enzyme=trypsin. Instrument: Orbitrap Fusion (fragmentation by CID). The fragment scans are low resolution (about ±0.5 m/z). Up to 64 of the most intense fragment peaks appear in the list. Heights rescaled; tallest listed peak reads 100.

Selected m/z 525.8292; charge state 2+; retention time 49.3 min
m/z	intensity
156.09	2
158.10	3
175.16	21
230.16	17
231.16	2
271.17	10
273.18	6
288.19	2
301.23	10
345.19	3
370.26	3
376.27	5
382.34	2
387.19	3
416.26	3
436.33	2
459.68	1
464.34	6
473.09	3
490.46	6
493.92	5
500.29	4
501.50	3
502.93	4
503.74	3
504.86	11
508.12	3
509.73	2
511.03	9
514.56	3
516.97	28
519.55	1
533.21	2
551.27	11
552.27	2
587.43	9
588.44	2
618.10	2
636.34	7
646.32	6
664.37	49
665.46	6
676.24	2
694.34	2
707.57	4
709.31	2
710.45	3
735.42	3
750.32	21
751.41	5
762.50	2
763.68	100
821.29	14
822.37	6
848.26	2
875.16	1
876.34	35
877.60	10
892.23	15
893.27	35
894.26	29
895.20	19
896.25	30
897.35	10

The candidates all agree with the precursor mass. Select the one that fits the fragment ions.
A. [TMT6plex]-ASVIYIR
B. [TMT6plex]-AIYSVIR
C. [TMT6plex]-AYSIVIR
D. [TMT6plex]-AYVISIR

[TMT6plex]-AYSIVIR, option C.

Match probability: 0.99
Labelled peaks: y1-NH3 (158.10) | y1 (175.16) | y2-NH3 (271.17) | a1 (273.18) | y2 (288.19) | b1 (301.23) | y3-NH3 (370.26) | y3 (387.19) | a2 (436.33) | b2 (464.34) | y4 (500.29) | prec-H2O++ (516.97) | b3-H2O (533.21) | b3 (551.27) | b3 M+1 (552.27) | y5 (587.43) | y5 M+1 (588.44) | b4-H2O (646.32) | b4 (664.37) | b4 M+1 (665.46) | y6 (750.32) | y6 M+1 (751.41)